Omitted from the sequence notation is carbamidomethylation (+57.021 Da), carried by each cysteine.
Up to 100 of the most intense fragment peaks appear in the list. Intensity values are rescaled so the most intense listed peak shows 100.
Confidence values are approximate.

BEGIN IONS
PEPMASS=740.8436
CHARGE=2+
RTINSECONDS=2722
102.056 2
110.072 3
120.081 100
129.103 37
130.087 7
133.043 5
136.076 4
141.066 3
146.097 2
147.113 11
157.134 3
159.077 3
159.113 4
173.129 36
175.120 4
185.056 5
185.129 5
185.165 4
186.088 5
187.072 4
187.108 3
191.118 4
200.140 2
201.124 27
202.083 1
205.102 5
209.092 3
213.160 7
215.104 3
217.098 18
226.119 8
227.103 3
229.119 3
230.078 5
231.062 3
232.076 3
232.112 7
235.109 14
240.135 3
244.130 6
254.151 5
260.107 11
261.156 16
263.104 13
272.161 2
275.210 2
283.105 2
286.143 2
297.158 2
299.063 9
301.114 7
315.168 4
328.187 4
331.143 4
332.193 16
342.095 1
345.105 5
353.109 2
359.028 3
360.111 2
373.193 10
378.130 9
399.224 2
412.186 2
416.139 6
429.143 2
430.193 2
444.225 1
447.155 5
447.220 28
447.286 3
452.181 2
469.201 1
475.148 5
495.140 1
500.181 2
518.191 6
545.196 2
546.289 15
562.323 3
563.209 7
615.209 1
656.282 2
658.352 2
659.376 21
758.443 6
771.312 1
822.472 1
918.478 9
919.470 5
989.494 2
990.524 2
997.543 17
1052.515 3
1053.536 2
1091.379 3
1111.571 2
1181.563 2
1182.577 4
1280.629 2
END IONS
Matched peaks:
120.081: imm. F
129.103: y1-H2O
447.220: y4
659.376: y6
332.193: y3
261.156: y2
546.289: y5
235.109: a2
263.104: b2
260.107: CV internal
147.113: y1
373.193: CVL internal
378.130: b3
918.478: y8
563.209: b5
213.160: VL internal
232.112: CV-CO internal
301.114: DNA internal
130.087: y1-NH3
416.139: DDNA internal
758.443: y7
244.130: y2-NH3
475.148: b4-NH3
230.078: DN internal
186.088: NA internal
345.105: DDN internal
133.043: imm. C(cam)
187.072: DA internal
185.165: VL-CO internal
328.187: LVD internal
331.143: ACV internal
315.168: y3-NH3
232.076: AC internal
231.062: DD internal
215.104: VD internal
187.108: VD-CO internal
159.077: DA-CO internal
399.224: LVDA internal
430.193: y4-NH3
545.196: b5-H2O
444.225: ACVL internal
202.083: DN-CO internal
Interpretation: FDDNACVLVDANK
Reliability: 0.99
Other possibilities: none
Mods: only the fixed ones
Elemental formula: C62H97N17O23S
Calculated mass: 1479.6664 Da
Error: +4.2 ppm
Intensity explained: 63%
Protein: Large ribosomal subunit protein uL14 (rplN, A0AA87TFV5)
Position in protein: 79-91
Measured neutral mass: 1479.673 Da
Residues the ladder does not order: F1-D2, N4-A5

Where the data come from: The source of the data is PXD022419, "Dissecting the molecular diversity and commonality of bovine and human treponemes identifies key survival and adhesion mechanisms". Conditions of this sample: organism: Treponema sp. T19; material: cell pellet. Digestion protease: trypsin. The instrument used was Q Exactive.